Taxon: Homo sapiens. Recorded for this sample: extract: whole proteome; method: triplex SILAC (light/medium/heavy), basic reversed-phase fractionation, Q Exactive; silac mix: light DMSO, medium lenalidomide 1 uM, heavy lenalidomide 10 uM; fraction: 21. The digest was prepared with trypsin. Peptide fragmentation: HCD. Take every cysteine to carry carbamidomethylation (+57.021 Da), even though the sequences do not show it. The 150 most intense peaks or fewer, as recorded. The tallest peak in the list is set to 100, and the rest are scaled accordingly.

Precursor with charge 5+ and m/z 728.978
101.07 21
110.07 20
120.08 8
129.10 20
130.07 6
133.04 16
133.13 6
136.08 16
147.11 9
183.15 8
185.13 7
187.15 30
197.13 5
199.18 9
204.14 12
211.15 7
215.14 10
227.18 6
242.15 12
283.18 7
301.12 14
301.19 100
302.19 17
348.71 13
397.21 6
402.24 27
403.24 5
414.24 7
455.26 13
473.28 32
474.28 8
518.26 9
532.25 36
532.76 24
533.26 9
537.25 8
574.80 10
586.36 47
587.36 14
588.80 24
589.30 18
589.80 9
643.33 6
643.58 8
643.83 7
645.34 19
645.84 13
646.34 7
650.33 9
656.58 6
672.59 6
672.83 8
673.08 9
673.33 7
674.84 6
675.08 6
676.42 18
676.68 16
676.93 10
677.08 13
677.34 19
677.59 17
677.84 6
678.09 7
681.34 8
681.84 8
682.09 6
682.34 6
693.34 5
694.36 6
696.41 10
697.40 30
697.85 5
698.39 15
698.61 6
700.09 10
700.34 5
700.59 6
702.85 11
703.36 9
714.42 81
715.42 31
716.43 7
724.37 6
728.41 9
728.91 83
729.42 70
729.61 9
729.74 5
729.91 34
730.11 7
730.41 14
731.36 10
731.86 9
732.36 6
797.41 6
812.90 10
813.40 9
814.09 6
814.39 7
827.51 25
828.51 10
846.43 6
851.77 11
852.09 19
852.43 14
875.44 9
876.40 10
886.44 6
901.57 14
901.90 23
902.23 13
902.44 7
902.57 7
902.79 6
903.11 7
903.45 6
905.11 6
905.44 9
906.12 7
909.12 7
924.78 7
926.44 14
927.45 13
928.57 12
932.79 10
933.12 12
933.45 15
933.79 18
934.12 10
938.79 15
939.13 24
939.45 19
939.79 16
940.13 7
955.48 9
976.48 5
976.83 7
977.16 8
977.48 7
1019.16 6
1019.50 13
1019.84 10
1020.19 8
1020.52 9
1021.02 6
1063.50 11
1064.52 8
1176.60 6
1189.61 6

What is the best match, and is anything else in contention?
{"DGQVHLFEHILN(deam)GYCKKPLTSNCTIQIATPGK": "high, 98%"}

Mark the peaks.
101.07 immonium Q | 110.07 immonium H | 120.08 immonium F | 129.10 y1-18 | 133.04 immonium C(cam) | 136.08 immonium Y | 147.11 y1 | 183.15 internal PL-28 | 185.13 internal IA | 187.15 internal LT-28 | 197.13 internal LT-18 | 199.18 internal IL-28 | 204.14 y2 | 211.15 internal PL | 215.14 internal LT | 227.18 internal IL | 242.15 internal IQ | 283.18 y3-18 | 301.12 b3 | 301.19 y3 | 302.19 y3 13C | 348.71 y7-18^2 | 402.24 y4 | 403.24 y4 13C | 414.24 internal QIAT | 455.26 y5-18 | 473.28 y5 | 474.28 y5 13C | 532.25 b9^2 | 532.76 b9^2 13C | 533.26 b9^2 13C2 | 537.25 b5 | 586.36 y6 | 587.36 y6 13C | 588.80 b10^2 | 589.30 b10^2 13C | 589.80 b10^2 13C2 | 645.34 b11^2 | 645.84 b11^2 13C | 646.34 b11^2 13C2 | 650.33 b6 | 696.41 y7-18 | 697.40 y7-17 | 702.85 b12^2 | 703.36 b12^2 13C | 714.42 y7 | 715.42 y7 13C | 716.43 y7 13C2 | 731.36 b13^2 | 731.86 b13^2 13C | 732.36 b13^2 13C2 | 797.41 b7 | 812.90 b14^2 | 813.40 b14^2 13C | 827.51 y8 | 828.51 y8 13C | 851.77 b22^3 | 852.09 b22^3 13C | 852.43 b22^3 13C2 | 905.11 b23^3 | 905.44 b23^3 13C | 926.44 b8 | 927.45 b8 13C | 928.57 y9 | 938.79 b24^3 | 939.13 b24^3 13C | 976.48 b25^3 | 1019.16 b26^3 | 1019.50 b26^3 13C | 1019.84 b26^3 13C2 | 1063.50 b9 | 1176.60 b10